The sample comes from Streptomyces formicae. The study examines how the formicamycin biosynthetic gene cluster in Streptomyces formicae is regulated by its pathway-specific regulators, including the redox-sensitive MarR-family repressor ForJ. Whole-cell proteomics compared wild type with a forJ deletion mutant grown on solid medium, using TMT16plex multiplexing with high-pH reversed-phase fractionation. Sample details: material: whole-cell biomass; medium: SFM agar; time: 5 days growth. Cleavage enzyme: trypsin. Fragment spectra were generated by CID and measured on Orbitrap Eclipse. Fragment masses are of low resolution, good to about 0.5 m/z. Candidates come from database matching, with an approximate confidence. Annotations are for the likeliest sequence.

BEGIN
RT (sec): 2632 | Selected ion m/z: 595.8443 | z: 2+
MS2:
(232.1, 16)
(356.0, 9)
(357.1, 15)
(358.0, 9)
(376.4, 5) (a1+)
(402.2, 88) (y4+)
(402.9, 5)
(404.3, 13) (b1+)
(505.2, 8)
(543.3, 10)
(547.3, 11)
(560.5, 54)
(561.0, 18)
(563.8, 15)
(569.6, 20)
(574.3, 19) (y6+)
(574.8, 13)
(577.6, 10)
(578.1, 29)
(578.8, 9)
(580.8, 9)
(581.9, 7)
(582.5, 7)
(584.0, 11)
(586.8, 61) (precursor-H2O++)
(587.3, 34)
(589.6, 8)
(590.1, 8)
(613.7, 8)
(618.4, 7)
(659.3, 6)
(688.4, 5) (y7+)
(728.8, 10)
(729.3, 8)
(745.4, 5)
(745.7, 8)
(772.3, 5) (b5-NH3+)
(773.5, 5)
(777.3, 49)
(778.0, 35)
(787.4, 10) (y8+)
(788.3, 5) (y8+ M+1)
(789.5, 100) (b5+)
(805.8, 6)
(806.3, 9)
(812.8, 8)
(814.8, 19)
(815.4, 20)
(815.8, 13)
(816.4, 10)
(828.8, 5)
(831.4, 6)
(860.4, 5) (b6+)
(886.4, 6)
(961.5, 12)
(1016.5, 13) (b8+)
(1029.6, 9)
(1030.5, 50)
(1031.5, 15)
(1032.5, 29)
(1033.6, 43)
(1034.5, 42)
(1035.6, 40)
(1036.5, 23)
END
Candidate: [TMTpro]-VVNGDAGVR [0.99]
Modified residues: a TMTpro tag on the N-terminus
Formula: C44[13C]7H88N14[15N]2O16
Calculated monoisotopic mass: 1189.6740 Da
Precursor mass error: +0.1 ppm
Backbone bonds with an ion: 6 of 8
Precursor neutral mass: 1189.674 Da
Residues the ladder does not order: G4-D5, G7-V8